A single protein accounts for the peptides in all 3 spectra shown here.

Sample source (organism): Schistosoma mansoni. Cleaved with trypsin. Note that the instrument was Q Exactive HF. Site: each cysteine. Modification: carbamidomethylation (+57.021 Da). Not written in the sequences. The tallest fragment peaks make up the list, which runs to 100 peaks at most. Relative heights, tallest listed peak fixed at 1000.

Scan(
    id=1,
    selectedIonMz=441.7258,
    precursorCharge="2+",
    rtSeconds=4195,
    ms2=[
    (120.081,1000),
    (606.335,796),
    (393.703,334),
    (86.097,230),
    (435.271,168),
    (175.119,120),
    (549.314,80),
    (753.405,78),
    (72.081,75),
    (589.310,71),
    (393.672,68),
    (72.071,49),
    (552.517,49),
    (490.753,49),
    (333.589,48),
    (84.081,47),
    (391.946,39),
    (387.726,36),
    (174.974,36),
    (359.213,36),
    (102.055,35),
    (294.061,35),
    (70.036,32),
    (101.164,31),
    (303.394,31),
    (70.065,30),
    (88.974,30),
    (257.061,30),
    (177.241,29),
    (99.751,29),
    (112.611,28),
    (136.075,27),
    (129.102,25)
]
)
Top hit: (ac)-SFGNFLR, probability 0.99
Fragment ions: 86.097 immonium L/I | 102.055 a1 | 120.081 immonium F | 175.119 y1 | 435.271 y3 | 549.314 y4 | 589.310 y5-NH3 | 606.335 y5 | 753.405 y6

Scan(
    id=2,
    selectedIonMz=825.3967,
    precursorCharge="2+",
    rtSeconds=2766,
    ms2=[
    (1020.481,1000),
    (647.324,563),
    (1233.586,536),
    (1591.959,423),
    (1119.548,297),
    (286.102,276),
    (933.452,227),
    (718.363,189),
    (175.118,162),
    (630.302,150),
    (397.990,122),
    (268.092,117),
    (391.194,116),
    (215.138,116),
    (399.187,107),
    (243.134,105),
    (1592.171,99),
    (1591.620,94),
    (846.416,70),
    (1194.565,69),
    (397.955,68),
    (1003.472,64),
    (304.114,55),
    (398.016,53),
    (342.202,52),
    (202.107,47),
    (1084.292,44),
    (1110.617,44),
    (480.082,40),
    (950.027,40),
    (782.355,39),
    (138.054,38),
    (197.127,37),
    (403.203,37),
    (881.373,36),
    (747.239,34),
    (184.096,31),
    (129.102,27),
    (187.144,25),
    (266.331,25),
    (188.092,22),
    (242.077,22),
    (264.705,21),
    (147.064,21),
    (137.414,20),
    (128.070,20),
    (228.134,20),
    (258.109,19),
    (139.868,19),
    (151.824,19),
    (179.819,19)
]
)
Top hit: DSTINVSSQAPFNNR, probability 0.99
Fragment ions: 175.118 y1 | 187.144 int. TI-CO | 197.127 int. TI-H2O | 215.138 int. TI | 228.134 int. IN | 286.102 b3-H2O | 304.114 b3 | 399.187 b4-H2O | 403.203 y3 | 630.302 b6 | 647.324 y5 | 718.363 y6 | 846.416 y7 | 933.452 y8 | 1003.472 b10 | 1020.481 y9 | 1119.548 y10 | 1233.586 y11

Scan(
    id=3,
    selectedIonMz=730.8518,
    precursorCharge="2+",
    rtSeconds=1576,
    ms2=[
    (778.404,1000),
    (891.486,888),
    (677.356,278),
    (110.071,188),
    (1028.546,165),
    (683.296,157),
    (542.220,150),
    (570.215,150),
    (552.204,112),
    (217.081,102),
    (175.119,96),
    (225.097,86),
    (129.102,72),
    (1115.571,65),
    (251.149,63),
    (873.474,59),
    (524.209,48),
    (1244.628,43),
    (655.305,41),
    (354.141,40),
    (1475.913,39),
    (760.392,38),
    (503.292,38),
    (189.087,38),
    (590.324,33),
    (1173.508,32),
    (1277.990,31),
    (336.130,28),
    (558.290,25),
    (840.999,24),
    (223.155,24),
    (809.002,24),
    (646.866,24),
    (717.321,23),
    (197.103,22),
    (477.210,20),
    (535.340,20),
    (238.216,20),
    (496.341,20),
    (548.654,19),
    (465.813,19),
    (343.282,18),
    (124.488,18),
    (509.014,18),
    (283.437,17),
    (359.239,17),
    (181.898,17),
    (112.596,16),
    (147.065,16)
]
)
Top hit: SEESHLTSSGSALR, probability 0.99
Fragment ions: 110.071 immonium H | 175.119 y1 | 189.087 a2 | 197.103 int. SH-CO | 217.081 b2 | 223.155 int. HL-CO | 225.097 int. SH | 251.149 int. HL | 336.130 int. ESH-H2O | 354.141 int. ESH | 359.239 y3 | 503.292 y5 | 542.220 a5 | 552.204 b5-H2O | 558.290 y11++ | 570.215 b5 | 590.324 y6 | 655.305 a6 | 677.356 y7 | 683.296 b6 | 760.392 y8-H2O | 778.404 y8 | 873.474 y9-H2O | 891.486 y9 | 1028.546 y10 | 1115.571 y11 | 1173.508 b12 | 1244.628 y12

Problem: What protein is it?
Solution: SBF2 domain-containing protein (A0A3Q0KMZ7).

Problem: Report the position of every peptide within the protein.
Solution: SFGNFLR (2-8), DSTINVSSQAPFNNR (117-131), SEESHLTSSGSALR (159-172).

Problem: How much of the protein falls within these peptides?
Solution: 7% of the sequence (36 out of 523 residues).